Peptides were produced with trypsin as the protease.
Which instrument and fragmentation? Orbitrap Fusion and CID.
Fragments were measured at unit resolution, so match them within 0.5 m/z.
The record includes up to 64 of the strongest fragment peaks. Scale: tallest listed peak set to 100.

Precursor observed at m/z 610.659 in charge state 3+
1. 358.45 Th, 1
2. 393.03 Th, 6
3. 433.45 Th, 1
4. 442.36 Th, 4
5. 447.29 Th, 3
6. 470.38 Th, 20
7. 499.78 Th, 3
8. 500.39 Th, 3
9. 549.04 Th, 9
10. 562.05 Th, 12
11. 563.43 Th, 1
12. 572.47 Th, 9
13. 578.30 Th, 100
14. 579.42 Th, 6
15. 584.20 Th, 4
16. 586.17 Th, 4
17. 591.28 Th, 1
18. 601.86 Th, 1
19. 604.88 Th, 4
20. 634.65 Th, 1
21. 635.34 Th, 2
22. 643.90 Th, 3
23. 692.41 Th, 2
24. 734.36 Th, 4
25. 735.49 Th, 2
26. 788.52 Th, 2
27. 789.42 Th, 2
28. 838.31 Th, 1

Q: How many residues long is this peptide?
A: 10 residues long.

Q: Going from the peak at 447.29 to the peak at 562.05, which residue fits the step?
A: A difference of 114.76 is observed; it matches aspartate (D), residue mass 115.03.

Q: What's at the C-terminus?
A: That is lysine (K).

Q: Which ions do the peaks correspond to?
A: {"447.29": "y2 +AK(tmt)", "562.05": "y3 +D", "734.36": "y5 +GD", "549.04": "b5(2+)", "393.03": "b3-H3PO4(2+)", "442.36": "b4-H3PO4(2+)", "499.78": "b5-H3PO4(2+)", "586.17": "b7-H3PO4(2+)", "578.30": "p-H3PO4(3+)", "604.88": "p-H2O(3+)", "735.49": "y5 13C"}

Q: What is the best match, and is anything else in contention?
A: (tmt)-QK(tmt)S(ph)VDGDDAK(tmt)
Confidence: 0.99
Close rivals: none

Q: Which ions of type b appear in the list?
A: b5.